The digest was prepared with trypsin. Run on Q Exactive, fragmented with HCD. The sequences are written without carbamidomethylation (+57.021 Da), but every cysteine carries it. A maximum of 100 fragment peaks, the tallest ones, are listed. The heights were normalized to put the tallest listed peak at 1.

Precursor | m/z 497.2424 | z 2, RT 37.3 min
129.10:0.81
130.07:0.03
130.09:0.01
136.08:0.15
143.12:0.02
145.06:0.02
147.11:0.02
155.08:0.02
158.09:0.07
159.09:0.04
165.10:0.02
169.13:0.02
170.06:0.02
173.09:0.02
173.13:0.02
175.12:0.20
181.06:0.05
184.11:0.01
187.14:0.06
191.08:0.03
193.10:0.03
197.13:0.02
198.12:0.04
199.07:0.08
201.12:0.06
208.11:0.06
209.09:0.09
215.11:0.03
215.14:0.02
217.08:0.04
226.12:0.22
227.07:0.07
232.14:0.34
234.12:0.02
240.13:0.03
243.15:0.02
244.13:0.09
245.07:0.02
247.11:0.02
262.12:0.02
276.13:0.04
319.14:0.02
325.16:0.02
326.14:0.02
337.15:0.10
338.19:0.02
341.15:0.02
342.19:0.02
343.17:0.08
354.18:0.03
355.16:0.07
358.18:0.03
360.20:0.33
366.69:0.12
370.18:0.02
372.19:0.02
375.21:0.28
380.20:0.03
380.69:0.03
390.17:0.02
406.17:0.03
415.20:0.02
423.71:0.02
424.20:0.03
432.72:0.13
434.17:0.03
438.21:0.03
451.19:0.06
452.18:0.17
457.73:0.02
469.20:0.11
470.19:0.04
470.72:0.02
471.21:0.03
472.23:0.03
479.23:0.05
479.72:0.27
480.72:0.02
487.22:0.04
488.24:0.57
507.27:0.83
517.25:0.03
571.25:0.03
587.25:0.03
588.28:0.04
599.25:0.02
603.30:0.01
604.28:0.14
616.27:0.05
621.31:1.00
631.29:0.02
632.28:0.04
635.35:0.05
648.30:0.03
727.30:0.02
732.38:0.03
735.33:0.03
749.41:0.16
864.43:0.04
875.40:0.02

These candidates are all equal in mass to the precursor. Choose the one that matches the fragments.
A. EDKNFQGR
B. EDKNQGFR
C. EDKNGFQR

A

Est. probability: 0.99
Annotation:
175.12 y1
232.14 y2
360.20 y3
507.27 y4
621.31 y5
749.41 y6
375.21 y6(2+)
864.43 y7
432.72 y7(2+)
245.07 b2
487.22 b4
158.09 y1-NH3
215.11 y2-NH3
342.19 y3-H2O
343.17 y3-NH3
604.28 y5-NH3
732.38 y6-NH3
366.69 y6-NH3(2+)
423.71 y7-H2O(2+)
424.20 y7-NH3(2+)
227.07 b2-H2O
355.16 b3-H2O
469.20 b4-H2O
470.19 b4-NH3
616.27 b5-H2O
217.08 a2
488.24 p-H2O(2+)
234.12 int(NF-CO)
244.13 int(DK)
262.12 int(NF)
276.13 int(FQ)
390.17 int(NFQ)